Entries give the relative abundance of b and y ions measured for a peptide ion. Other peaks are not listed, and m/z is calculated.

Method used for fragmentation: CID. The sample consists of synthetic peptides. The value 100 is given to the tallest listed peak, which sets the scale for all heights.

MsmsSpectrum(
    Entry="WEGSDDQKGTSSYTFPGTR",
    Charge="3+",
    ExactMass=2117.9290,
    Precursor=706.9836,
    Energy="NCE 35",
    MZ=[276.167,289.158,316.129,333.188,339.682,373.151,421.214,430.241,460.183,502.209,508.246,552.733,575.210,577.309,587.280,596.249,639.765,651.328,678.357,690.237,715.357,721.297,771.821,772.871,818.295,830.384,841.420,845.355,873.900,893.881,902.411,928.452,946.390,966.932,972.916,1003.412,1015.484,1104.459,1116.532,1173.553,1191.491,1278.523,1441.587,1689.703],
    rel_int=[1,2,8,1,1,1,2,20,3,2,3,3,4,17,4,4,4,7,35,18,3,5,7,8,6,6,7,6,9,17,100,6,4,12,3,1,4,1,1,2,1,1,1,1],
    ion=["y2","y5++","b2","y3","y6++","b3","y7++","y4","b4","b9++","y9++","b10++","b5","y5","y11++","b11++","b12++","y12++","y6","b6","y13++","b13++","b14++","y14++","b7","y15++","y7","b15++","y16++","b16++","y17++","y8","b8","y18++","b18++","b9","y9","b10","y10","y11","b11","b12","b13","b15"]
)

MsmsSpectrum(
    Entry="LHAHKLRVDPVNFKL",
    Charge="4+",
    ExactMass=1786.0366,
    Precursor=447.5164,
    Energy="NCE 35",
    MZ=[132.102,204.136,230.127,234.147,251.150,260.197,261.158,286.180,294.174,310.692,319.203,322.187,350.716,357.545,359.218,363.213,389.896,400.908,407.265,422.919,459.246,460.933,466.266,478.301,489.293,509.956,512.972,521.308,535.815,544.317,552.655,558.658,584.341,587.341,600.859,620.377,633.875,664.906,690.897,700.425,717.429,733.436,764.431,1070.622],
    rel_int=[1,1,1,2,4,2,1,1,1,1,1,1,1,100,1,1,15,1,3,22,1,4,1,1,1,2,6,29,6,1,1,11,13,1,2,1,6,1,5,1,18,1,3,1],
    ion=["y1","y3++","b4++","b6+++","b2","y2","y4++","b7+++","b5++","y5++","b8+++","b3","b6++","b9+++","y6++","y9+++","b10+++","y10+++","y3","b11+++","b4","b12+++","y8++","b8++","y12+++","b13+++","y13+++","y4","b9++","y9++","b14+++","y14+++","b10++","b5","y10++","y5","b11++","y11++","b12++","b6","y6","y12++","b13++","b9"]
)

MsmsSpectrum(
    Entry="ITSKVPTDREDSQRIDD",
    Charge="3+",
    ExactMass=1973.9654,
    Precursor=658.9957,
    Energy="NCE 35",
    MZ=[215.139,249.072,259.632,265.171,302.171,362.156,364.221,367.177,421.735,430.266,489.212,518.257,529.334,567.263,621.820,624.776,646.315,665.336,675.300,723.826,727.435,729.365,733.348,773.361,807.416,837.408,842.462,848.374,863.958,880.924,921.471,931.448,977.417,998.563,1127.605,1133.518],
    rel_int=[2,1,1,1,1,1,1,1,1,4,1,1,12,12,25,16,2,1,1,100,1,1,12,29,1,13,3,2,3,56,1,11,1,1,1,1],
    ion=["b2","y2","y4++","b5++","b3","y3","b7++","y6++","b8++","b4","y8++","y4","b5","y9++","b11++","y10++","y5","b12++","y11++","y12++","b7","b13++","y6","y13++","b14++","y14++","b8","y7","b15++","y15++","b16++","y16++","y8","b9","b10","y9"]
)

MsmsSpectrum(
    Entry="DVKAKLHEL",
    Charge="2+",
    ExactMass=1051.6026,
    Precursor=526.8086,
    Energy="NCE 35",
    MZ=[207.621,215.103,256.147,261.145,320.195,328.211,343.198,396.740,398.203,414.235,419.761,461.261,469.295,511.287,542.330,639.382,655.414,710.420,792.473,838.515,921.515,937.583],
    rel_int=[1,2,1,3,1,1,2,8,8,8,61,51,100,9,2,10,3,32,12,9,3,1],
    ion=["b4++","b2","y4++","y2","y5++","b6++","b3","b7++","y3","b4","y7++","b8++","y8++","y4","b5","y5","b6","y6","b7","y7","b8","y8"]
)

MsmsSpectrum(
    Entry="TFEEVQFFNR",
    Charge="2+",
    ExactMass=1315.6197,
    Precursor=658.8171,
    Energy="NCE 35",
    MZ=[249.123,289.162,356.182,378.166,405.716,436.230,470.238,507.209,534.759,583.299,606.277,608.293,711.357,734.336,810.426,881.404,939.468,1028.472,1068.511,1142.515,1215.579],
    rel_int=[21,22,1,12,1,43,1,26,21,81,43,7,100,35,38,29,35,23,76,8,1],
    ion=["b2","y2","y5++","b3","y6++","y3","y7++","b4","y8++","y4","b5","y9++","y5","b6","y6","b7","y7","b8","y8","b9","y9"]
)

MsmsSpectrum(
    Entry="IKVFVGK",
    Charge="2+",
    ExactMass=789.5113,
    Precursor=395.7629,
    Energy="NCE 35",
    MZ=[147.113,204.134,242.186,294.199,303.203,339.221,341.255,450.271,488.323,549.340,587.392,644.413,677.434],
    rel_int=[1,3,15,1,3,15,5,13,1,100,3,2,11],
    ion=["y1","y2","b2","b5++","y3","y6++","b3","y4","b4","y5","b5","b6","y6"]
)

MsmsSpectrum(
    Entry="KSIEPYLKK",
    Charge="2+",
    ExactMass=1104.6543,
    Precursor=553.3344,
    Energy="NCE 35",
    MZ=[216.134,275.208,276.181,329.218,388.292,389.229,416.234,445.771,458.261,480.282,489.287,648.408,718.377,777.451,831.461,890.535,959.556,977.567],
    rel_int=[3,7,2,2,2,1,1,4,15,6,40,56,6,16,38,27,66,100],
    ion=["b2","y2","y4++","b3","y3","y6++","b7++","y7++","b4","b8++","y8++","y5","b6","y6","b7","y7","b8","y8"]
)